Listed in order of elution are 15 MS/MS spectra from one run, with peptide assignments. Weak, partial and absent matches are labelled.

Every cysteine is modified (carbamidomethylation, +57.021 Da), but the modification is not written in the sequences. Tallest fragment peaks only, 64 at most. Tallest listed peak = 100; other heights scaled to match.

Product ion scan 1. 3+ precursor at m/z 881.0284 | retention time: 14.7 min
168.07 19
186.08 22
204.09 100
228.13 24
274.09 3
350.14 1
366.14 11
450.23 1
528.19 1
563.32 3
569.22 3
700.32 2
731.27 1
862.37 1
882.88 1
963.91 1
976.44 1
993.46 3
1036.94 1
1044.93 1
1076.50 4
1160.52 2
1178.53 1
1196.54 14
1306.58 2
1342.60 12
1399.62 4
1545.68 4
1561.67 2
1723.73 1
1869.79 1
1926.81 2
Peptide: N(HexNAc5Hex3Fuc1)NSDISSTR (confidence 0.90)
Elemental formula: C101H169N19O62
Peak labels:
mz,ion
450.23,y4
563.32,y5
862.37,y8-NH3
168.07,HexNAc-2H2O
186.08,HexNAc-H2O
204.09,HexNAc
366.14,HexHexNAc
528.19,Hex2HexNAc
700.32,Y2++
993.46,Y0
1196.54,Y1
1342.60,Y1+Fuc
1399.62,Y2
1545.68,Y2+Fuc
1561.67,Y3
1723.73,Y4

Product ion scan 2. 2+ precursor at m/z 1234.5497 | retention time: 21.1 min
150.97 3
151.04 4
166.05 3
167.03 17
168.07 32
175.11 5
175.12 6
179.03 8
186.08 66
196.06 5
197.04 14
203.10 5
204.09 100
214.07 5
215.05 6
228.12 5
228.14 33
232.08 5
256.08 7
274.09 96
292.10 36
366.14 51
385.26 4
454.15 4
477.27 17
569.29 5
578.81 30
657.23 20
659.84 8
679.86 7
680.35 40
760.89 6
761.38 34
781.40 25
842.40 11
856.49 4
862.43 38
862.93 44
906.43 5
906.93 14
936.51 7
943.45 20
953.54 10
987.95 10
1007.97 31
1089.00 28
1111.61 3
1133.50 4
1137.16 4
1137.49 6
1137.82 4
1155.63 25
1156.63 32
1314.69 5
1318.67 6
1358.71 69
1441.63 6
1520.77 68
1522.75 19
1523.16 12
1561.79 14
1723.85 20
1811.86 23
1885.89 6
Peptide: TTPPTTATPIR + O-linked sugar of composition HexNAc2Hex2NeuAc2 (+1312.455 Da) (site open) (confidence 0.90)
Peak labels:
mz,ion
175.12,y1
385.26,y3
856.49,y8
953.54,y9
477.27,y9++
203.10,b2
936.51,y9-NH3
175.11,a2
168.07,HexNAc-2H2O
186.08,HexNAc-H2O
204.09,HexNAc
274.09,NeuAc-H2O
292.10,NeuAc
366.14,HexHexNAc
657.23,HexHexNAcNeuAc
679.86,Y1++
1155.63,Y0
1358.71,Y1
569.29,internal PPTTAT

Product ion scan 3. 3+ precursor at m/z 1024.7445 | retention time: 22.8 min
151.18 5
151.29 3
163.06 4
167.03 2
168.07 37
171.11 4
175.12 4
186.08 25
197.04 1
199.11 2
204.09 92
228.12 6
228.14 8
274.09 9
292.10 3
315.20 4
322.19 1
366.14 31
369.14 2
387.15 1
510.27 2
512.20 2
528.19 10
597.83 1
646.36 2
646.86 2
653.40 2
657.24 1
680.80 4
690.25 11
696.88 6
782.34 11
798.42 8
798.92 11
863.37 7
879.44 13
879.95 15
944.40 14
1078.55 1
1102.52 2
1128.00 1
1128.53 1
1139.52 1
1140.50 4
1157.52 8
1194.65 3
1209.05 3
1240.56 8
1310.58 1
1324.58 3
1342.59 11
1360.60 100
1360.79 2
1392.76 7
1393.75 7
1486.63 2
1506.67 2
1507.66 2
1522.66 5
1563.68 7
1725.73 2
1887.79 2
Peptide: EEQFNSTFR, glycosylated (about 1915 Da of glycan, composition uncertain) (confidence 0.90)
Peak labels:
mz,ion
175.12,y1
322.19,y2
510.27,y4
387.15,b3
369.14,b3-H2O
168.07,HexNAc-2H2O
186.08,HexNAc-H2O
204.09,HexNAc
366.14,HexHexNAc
512.20,HexHexNAcFuc
528.19,Hex2HexNAc
680.80,Y1++
782.34,Y2++
863.37,Y3++
944.40,Y4++
1157.52,Y0
1360.60,Y1
1506.67,Y1+Fuc
1563.68,Y2
1725.73,Y3
1887.79,Y4
1507.66,Y1+Fuc iso1

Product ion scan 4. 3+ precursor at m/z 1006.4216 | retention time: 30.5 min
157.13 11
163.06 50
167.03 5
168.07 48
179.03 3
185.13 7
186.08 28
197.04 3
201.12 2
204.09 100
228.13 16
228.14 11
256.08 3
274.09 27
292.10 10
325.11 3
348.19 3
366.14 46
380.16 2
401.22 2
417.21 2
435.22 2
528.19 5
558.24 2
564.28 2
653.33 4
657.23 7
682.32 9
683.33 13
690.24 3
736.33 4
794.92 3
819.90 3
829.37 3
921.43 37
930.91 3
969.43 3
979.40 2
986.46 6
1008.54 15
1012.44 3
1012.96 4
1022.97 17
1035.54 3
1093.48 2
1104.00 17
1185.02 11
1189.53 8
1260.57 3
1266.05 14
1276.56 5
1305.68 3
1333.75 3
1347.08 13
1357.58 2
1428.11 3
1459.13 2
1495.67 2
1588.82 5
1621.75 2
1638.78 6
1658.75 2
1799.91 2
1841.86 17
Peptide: ALYSFAPISMHCNK carrying about 1378 Da of N-glycan of unsettled composition (confidence 0.90)
Peak labels:
mz,ion
558.24,y4
986.46,y8
185.13,b2
348.19,b3
435.22,b4
653.33,b6
969.43,y8-NH3
417.21,b4-H2O
564.28,b5-H2O
157.13,a2
168.07,HexNAc-2H2O
186.08,HexNAc-H2O
204.09,HexNAc
366.14,HexHexNAc
528.19,Hex2HexNAc
682.32,Y2+++
736.33,Y3+++
819.90,Y0++
921.43,Y1++
1022.97,Y2++
1104.00,Y3++
1185.02,Y4++
1266.05,Y5++
1638.78,Y0
1841.86,Y1
201.12,internal IS

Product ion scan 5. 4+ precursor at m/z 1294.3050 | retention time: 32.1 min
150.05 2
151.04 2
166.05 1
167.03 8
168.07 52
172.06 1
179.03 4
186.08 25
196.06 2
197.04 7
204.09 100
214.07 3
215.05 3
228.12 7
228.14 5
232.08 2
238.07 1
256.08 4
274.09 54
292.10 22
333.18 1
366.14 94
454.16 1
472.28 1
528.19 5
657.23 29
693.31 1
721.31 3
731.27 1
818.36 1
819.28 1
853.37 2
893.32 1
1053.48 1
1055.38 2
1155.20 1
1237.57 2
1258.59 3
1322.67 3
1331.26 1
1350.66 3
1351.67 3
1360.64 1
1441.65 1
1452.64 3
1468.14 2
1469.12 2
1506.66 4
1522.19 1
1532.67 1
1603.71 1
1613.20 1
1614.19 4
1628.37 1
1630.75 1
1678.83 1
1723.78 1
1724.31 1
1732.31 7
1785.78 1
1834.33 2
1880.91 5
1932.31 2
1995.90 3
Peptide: REQFCPPPPQIPNAQN(HexNAc4Hex5NeuAc1)MTTTVNYQDGEK (confidence 0.90)
Elemental formula: C212H333N45O100S2
Peak labels:
mz,ion
333.18,y3
853.37,y7
1053.48,y9
721.31,b5
818.36,b6
1237.57,b10
1350.66,b11
693.31,a5
1322.67,a11
168.07,HexNAc-2H2O
186.08,HexNAc-H2O
204.09,HexNAc
274.09,NeuAc-H2O
292.10,NeuAc
366.14,HexHexNAc
528.19,Hex2HexNAc
657.23,HexHexNAcNeuAc
1155.20,Y1+++
1630.75,Y0++
1732.31,Y1++
1995.90,Y4++
1351.67,b11 iso1

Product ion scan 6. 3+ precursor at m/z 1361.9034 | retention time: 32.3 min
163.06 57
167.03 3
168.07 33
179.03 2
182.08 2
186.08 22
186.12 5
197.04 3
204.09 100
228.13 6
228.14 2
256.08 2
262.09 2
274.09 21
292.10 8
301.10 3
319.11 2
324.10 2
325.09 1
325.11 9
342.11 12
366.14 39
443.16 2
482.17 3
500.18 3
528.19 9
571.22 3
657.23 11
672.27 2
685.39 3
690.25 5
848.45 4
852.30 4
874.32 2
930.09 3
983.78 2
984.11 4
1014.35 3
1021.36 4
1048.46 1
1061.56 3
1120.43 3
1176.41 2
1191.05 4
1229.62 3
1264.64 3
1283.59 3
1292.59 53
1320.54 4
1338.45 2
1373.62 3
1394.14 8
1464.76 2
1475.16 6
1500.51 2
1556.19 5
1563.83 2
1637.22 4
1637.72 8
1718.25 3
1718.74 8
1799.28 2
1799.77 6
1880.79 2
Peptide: STGKPTLYNVSLVM(ox)SDTAGTCY, glycosylated (about 1703 Da of glycan, composition uncertain) (confidence 0.90)
Peak labels:
mz,ion
182.08,y1
342.11,y2
443.16,y3
500.18,y4
571.22,y5
672.27,y6
874.32,y8
1021.36,y9
1120.43,y10
1320.54,y12
685.39,b7
848.45,b8
1061.56,b10
324.10,y2-H2O
482.17,y4-H2O
168.07,HexNAc-2H2O
186.08,HexNAc-H2O
204.09,HexNAc
366.14,HexHexNAc
528.19,Hex2HexNAc
983.78,Y3+++
1191.05,Y0++
1292.59,Y1++
1394.14,Y2++
1475.16,Y3++
1556.19,Y4++
1637.22,Y5++
186.12,internal GK
262.09,internal TC
301.10,internal GTC-H2O
319.11,internal GTC
984.11,Y3+++ iso1
1637.72,Y5++ iso1

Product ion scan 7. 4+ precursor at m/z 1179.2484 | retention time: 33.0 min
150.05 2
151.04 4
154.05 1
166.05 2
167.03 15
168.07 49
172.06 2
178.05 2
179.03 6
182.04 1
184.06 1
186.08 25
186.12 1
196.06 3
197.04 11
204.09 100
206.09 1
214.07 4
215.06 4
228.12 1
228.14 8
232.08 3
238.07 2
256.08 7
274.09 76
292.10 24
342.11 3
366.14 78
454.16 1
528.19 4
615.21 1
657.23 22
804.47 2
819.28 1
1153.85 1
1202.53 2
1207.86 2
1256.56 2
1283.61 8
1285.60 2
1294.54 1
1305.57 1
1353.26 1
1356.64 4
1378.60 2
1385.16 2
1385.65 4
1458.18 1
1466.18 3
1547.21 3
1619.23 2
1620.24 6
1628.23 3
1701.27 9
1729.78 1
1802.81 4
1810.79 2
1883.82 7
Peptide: no confident match

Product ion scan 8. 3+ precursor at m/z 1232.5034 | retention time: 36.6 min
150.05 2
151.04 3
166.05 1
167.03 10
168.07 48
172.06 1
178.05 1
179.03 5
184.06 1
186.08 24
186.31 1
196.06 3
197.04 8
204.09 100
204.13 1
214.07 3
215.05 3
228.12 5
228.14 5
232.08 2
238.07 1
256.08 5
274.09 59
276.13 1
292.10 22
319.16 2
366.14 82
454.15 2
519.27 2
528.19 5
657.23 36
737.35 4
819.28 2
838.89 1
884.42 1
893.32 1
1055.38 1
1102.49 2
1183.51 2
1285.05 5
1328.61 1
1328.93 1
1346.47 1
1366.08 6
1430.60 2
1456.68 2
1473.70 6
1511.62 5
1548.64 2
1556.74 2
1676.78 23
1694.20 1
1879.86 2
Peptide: GAFISNFSMTVDGK, glycosylated (about 2222 Da of glycan, composition uncertain) (confidence 0.90)
Peak labels:
mz,ion
204.13,y2
319.16,y3
519.27,y5
884.42,y8
276.13,b3
737.35,b7
1328.61,y12-NH3
168.07,HexNAc-2H2O
186.08,HexNAc-H2O
204.09,HexNAc
274.09,NeuAc-H2O
292.10,NeuAc
366.14,HexHexNAc
528.19,Hex2HexNAc
657.23,HexHexNAcNeuAc
838.89,Y1++
1102.49,Y4++
1183.51,Y5++
1473.70,Y0
1676.78,Y1
1879.86,Y2

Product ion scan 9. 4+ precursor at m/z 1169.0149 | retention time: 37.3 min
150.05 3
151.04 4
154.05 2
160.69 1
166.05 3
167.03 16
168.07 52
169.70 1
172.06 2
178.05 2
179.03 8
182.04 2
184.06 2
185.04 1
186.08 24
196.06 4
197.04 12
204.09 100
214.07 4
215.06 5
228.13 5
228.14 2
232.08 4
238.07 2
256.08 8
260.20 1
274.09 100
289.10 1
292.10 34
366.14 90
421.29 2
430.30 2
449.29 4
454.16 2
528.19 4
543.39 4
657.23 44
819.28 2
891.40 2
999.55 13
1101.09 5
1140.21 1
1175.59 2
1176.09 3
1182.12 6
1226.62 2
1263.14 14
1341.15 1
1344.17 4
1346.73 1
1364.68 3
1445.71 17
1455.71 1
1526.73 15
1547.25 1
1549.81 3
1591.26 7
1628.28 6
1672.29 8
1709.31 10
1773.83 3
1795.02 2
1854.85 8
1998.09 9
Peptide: VVLHPNYSQVDIGLIK plus an N-glycan near 2878 Da; its composition is open (confidence 0.90)
Peak labels:
mz,ion
260.20,y2
430.30,y4
543.39,y5
1346.73,y12
449.29,b4
421.29,a4
168.07,HexNAc-2H2O
186.08,HexNAc-H2O
204.09,HexNAc
274.09,NeuAc-H2O
292.10,NeuAc
366.14,HexHexNAc
528.19,Hex2HexNAc
657.23,HexHexNAcNeuAc
999.55,Y1++
1101.09,Y2++
1182.12,Y3++
1263.14,Y4++
1344.17,Y5++
1795.02,Y0
1998.09,Y1

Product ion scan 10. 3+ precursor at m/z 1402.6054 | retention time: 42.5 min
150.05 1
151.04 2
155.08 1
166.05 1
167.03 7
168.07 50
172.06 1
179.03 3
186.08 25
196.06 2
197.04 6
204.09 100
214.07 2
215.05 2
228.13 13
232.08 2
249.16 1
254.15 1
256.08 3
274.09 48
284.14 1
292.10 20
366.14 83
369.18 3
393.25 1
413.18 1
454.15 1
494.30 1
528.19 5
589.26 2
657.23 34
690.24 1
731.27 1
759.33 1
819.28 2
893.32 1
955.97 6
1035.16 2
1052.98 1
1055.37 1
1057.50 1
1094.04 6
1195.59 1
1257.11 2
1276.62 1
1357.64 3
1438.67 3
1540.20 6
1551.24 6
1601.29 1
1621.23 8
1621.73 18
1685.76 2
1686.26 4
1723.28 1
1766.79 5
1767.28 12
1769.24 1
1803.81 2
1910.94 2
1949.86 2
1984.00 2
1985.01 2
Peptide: unknown

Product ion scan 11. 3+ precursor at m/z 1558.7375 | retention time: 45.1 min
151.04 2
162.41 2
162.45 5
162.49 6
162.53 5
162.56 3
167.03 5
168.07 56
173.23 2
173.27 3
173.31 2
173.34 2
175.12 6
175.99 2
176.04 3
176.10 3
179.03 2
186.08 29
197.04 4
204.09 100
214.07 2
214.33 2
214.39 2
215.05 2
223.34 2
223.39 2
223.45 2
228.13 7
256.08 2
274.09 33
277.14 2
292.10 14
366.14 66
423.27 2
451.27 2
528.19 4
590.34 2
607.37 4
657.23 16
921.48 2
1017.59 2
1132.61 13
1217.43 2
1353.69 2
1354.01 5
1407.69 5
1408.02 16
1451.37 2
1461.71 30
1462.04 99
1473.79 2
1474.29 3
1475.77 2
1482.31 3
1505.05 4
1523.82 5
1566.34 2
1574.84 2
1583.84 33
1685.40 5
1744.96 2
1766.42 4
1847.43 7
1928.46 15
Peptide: LSLHRPALEDLLLGSEAN(HexNAc3Hex5NeuAc1)LTCTLTGLR (confidence 0.90)
Elemental formula: C193H325N41O89S
Peak labels:
mz,ion
175.12,y1
921.48,y8
451.27,b4
607.37,b5
1017.59,b9
1132.61,b10
1744.96,b16
590.34,b5-NH3
423.27,a4
168.07,HexNAc-2H2O
186.08,HexNAc-H2O
204.09,HexNAc
274.09,NeuAc-H2O
292.10,NeuAc
366.14,HexHexNAc
528.19,Hex2HexNAc
657.23,HexHexNAcNeuAc
1482.31,Y0++
1583.84,Y1++
1685.40,Y2++
1766.42,Y3++
1847.43,Y4++
1928.46,Y5++

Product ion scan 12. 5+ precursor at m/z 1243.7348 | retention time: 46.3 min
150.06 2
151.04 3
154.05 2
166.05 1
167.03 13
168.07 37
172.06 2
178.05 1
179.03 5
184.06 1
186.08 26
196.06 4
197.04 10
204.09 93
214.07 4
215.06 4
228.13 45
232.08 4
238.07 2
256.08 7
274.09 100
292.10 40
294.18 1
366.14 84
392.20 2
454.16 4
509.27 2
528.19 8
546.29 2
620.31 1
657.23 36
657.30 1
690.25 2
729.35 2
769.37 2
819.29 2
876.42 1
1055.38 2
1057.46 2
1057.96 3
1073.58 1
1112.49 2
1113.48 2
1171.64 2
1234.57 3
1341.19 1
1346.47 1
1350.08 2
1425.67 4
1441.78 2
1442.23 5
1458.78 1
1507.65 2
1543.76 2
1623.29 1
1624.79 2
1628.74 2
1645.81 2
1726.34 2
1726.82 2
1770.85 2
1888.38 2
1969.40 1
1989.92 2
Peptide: unknown

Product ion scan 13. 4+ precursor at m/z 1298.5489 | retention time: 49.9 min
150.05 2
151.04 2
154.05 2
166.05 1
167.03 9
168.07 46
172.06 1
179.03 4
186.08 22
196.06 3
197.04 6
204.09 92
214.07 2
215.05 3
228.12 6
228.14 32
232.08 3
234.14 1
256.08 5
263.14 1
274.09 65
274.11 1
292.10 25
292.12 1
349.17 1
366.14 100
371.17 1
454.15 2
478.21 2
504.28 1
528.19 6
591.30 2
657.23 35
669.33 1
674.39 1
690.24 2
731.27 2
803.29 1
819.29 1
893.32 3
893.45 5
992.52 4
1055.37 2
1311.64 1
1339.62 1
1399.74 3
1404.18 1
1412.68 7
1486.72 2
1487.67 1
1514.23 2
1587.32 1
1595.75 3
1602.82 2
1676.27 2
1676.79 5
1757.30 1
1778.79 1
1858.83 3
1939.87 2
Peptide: VYLQGLIDCYLFGN(HexNAc5Hex6NeuAc2)SSTVLEDSK (confidence 0.90)
Elemental formula: C215H340N34O110S
Peak labels:
mz,ion
234.14,y2
349.17,y3
478.21,y4
591.30,y5
263.14,b2
504.28,b4
674.39,b6
168.07,HexNAc-2H2O
186.08,HexNAc-H2O
204.09,HexNAc
274.09,NeuAc-H2O
292.10,NeuAc
366.14,HexHexNAc
528.19,Hex2HexNAc
657.23,HexHexNAcNeuAc
1412.68,Y1++
1514.23,Y2++
1676.27,Y4++
1757.30,Y5++

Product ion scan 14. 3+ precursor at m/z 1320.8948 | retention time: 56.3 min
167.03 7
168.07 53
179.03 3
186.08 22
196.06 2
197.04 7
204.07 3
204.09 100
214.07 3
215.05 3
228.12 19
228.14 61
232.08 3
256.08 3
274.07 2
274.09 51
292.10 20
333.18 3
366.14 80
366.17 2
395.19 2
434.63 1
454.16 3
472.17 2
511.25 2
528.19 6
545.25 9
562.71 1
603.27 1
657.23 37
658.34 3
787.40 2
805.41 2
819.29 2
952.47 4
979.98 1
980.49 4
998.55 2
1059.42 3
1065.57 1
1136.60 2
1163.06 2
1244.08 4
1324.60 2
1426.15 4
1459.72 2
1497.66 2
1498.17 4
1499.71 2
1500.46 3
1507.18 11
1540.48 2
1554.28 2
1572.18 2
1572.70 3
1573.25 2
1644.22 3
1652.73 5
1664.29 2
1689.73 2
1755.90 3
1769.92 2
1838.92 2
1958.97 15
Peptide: YLGN(HexNAc4Hex5NeuAc2)ATAIFFLPDEGK (confidence 0.90)
Elemental formula: C167H258N24O85
Peak labels:
mz,ion
333.18,y3
545.25,y5
658.34,y6
805.41,y7
952.47,y8
1065.57,y9
1136.60,y10
603.27,b6-NH3
787.40,b8-NH3
168.07,HexNAc-2H2O
186.08,HexNAc-H2O
204.09,HexNAc
274.09,NeuAc-H2O
292.10,NeuAc
366.14,HexHexNAc
528.19,Hex2HexNAc
657.23,HexHexNAcNeuAc
979.98,Y1++
1324.60,Y5++
1755.90,Y0
1958.97,Y1

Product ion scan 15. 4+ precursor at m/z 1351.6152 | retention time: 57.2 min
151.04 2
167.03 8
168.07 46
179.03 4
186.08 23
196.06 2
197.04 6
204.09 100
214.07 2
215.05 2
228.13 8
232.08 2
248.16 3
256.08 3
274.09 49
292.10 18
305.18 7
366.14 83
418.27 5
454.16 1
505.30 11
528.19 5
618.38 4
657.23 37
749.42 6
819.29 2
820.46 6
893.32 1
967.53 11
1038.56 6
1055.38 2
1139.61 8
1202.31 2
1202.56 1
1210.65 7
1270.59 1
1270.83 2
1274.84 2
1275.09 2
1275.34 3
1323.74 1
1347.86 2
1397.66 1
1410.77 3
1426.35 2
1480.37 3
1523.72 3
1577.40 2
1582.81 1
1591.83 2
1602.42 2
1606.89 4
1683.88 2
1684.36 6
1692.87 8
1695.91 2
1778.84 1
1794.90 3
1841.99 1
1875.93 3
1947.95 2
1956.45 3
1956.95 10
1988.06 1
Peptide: QLAHQSNSTNIFFSPVSIATAFAMLSLGTK plus an N-glycan near 2222 Da; its composition is open (confidence 0.90)
Peak labels:
mz,ion
248.16,y2
305.18,y3
418.27,y4
505.30,y5
618.38,y6
749.42,y7
820.46,y8
967.53,y9
1038.56,y10
1139.61,y11
1210.65,y12
1323.74,y13
1410.77,y14
1606.89,y16
1988.06,y19
168.07,HexNAc-2H2O
186.08,HexNAc-H2O
204.09,HexNAc
274.09,NeuAc-H2O
292.10,NeuAc
366.14,HexHexNAc
528.19,Hex2HexNAc
657.23,HexHexNAcNeuAc
1692.87,Y1++
1956.45,Y4++
228.13,internal NI
1956.95,Y4++ iso1

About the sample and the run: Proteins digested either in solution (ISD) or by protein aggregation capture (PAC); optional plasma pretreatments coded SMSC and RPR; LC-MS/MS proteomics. Conditions of this sample: material: serum. The proteins were cleaved with trypsin. Precursors were fragmented using HCD.